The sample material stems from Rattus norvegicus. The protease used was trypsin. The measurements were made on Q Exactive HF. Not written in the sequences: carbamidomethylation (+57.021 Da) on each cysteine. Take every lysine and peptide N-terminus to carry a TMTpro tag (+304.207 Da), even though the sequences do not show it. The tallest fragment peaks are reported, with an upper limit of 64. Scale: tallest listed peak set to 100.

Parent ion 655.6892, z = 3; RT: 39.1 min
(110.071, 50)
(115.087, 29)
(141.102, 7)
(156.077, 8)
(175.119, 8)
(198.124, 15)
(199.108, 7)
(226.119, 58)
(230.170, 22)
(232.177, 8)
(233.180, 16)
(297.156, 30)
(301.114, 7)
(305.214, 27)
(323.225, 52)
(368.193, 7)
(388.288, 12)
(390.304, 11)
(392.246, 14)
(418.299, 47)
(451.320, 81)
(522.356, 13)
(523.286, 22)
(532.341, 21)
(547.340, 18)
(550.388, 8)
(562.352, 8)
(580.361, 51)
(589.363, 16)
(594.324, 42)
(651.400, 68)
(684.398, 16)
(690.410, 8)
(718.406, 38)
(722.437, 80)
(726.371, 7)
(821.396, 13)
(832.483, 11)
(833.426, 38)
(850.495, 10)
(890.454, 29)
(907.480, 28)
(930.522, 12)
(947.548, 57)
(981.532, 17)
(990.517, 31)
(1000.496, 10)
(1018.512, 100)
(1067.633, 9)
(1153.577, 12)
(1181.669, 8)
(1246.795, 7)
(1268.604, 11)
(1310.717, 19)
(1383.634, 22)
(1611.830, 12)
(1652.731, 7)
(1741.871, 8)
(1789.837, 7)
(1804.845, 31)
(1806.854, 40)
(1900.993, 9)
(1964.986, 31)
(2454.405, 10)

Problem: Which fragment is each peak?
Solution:
ion	m/z
internal QP-CO	198.124
internal QP	226.119
internal PQA	297.156
internal NGE	301.114
whole tag	305.214
internal PQAA	368.193
a1	390.304
b1	418.299
y1	451.320
b2	532.341
y2-H2O	562.352
y2	580.361
b3	589.363
y3	651.400
a4	690.410
b4	718.406
y4	722.437
y5-H2O	832.483
b5	833.426
y5	850.495
b6	890.454
y6-NH3	930.522
y6	947.548
a7	990.517
b7-H2O	1000.496
b7	1018.512

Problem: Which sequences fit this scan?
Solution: INGEDGQPQAAEK
Estimated probability: 99%